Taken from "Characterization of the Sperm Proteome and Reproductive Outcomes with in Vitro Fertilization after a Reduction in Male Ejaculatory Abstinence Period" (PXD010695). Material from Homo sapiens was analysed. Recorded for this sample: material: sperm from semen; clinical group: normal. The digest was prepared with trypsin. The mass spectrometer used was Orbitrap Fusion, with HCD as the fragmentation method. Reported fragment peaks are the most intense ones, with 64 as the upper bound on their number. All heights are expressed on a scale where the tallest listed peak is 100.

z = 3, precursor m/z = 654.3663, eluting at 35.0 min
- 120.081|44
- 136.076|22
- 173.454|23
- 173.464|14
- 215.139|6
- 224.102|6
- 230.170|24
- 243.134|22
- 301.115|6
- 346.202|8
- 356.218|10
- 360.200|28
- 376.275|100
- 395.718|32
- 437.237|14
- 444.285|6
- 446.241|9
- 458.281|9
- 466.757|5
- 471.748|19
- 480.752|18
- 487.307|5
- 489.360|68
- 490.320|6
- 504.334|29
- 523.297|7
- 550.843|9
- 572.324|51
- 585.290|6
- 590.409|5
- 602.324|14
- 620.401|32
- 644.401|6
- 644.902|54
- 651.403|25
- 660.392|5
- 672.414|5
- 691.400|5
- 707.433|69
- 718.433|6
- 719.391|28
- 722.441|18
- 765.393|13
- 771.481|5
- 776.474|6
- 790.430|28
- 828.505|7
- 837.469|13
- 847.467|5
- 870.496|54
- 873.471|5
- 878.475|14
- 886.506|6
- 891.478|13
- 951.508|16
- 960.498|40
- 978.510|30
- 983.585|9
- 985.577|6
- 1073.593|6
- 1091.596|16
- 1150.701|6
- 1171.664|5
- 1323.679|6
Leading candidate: (tmt)-K(succ)NFATSLYSMIK(tmt)
Conf.: 90%
Monoisotopic mass: 1960.0745 Da
Error: +1.3 ppm
Intensity explained: 65%
Protein: Annexin A5 (ANXA5, P08758)
Location: 290-301
Peak labels:
- 120.081|44 Imm-F
- 136.076|22 Imm-Y
- 173.454|23 unknown
- 173.464|14 unknown
- 215.139|6 unknown
- 224.102|6 unknown
- 230.170|24 whole tag
- 243.134|22 unknown
- 301.115|6 unknown
- 346.202|8 unknown
- 356.218|10 unknown
- 360.200|28 b3^2
- 376.275|100 y1
- 395.718|32 b4^2
- 437.237|14 b5-H2O^2
- 444.285|6 unknown
- 446.241|9 b5^2
- 458.281|9 b1
- 466.757|5 unknown
- 471.748|19 unknown
- 480.752|18 b6-H2O^2
- 487.307|5 unknown
- 489.360|68 y2
- 490.320|6 unknown
- 504.334|29 unknown
- 523.297|7 unknown
- 550.843|9 unknown
- 572.324|51 b2
- 585.290|6 unknown
- 590.409|5 unknown
- 602.324|14 unknown
- 620.401|32 y3
- 644.401|6 unknown
- 644.902|54 unknown
- 651.403|25 unknown
- 660.392|5 unknown
- 672.414|5 unknown
- 691.400|5 a3
- 707.433|69 y4
- 718.433|6 unknown
- 719.391|28 b3
- 722.441|18 unknown
- 765.393|13 unknown
- 771.481|5 unknown
- 776.474|6 unknown
- 790.430|28 b4
- 828.505|7 unknown
- 837.469|13 unknown
- 847.467|5 unknown
- 870.496|54 y5
- 873.471|5 b5-H2O
- 878.475|14 unknown
- 886.506|6 unknown
- 891.478|13 b5
- 951.508|16 unknown
- 960.498|40 b6-H2O
- 978.510|30 b6
- 983.585|9 y6
- 985.577|6 unknown
- 1073.593|6 b7-H2O
- 1091.596|16 b7
- 1150.701|6 unknown
- 1171.664|5 y8
- 1323.679|6 b9-H2O